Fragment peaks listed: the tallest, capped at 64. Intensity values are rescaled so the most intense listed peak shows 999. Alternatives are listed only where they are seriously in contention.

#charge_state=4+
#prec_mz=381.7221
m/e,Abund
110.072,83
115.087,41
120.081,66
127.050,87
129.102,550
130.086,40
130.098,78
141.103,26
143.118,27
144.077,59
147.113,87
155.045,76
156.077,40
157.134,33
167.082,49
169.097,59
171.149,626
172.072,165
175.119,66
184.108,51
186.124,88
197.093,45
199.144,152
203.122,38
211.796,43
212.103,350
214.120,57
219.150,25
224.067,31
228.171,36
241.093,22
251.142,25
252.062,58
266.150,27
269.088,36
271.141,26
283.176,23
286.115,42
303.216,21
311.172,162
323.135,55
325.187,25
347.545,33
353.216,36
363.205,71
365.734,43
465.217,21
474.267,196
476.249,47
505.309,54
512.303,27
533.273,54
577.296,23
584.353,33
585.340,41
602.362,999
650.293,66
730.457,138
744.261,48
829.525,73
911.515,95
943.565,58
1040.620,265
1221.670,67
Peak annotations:
m/z 147.113: y1
m/z 303.216: y2
m/z 505.309: y4
m/z 602.362: y5
m/z 730.457: y6
m/z 365.734: y6++
m/z 829.525: y7
m/z 943.565: y8
m/z 1040.620: y9
m/z 347.545: y9+++
m/z 199.144: b2
m/z 129.102: y1-H2O
m/z 130.086: y1-NH3
m/z 584.353: y5-H2O
m/z 585.340: y5-NH3
m/z 512.303: y9-NH3++
m/z 171.149: a2
m/z 144.077: internal-NG-CO
m/z 172.072: internal-NG
m/z 184.108: internal-NP-CO
m/z 186.124: internal-VN-CO
m/z 212.103: internal-NP
m/z 214.120: internal-VN
m/z 228.171: internal-VK
m/z 271.141: internal-VNG
m/z 286.115: internal-NGN
m/z 311.172: internal-PNV
Proposed peptide: VVNGNPNVKPTTRK 99%
Formula: C65H114N22O20
Calculated mass: 1522.8580 Da
Intensity explained: 69%
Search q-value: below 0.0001
From protein: Catabolite control protein A (ccpA, P25144)
Protein positions: 23-36
Neutral mass: 1522.859 Da
Stretches of unproven order: N3-N5

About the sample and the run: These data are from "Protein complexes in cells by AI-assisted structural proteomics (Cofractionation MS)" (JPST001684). The origin of the sample is Bacillus subtilis subsp. subtilis str. 168. Sample details: strain: 168. The enzyme used for digestion was trypsin. The data come from Q Exactive.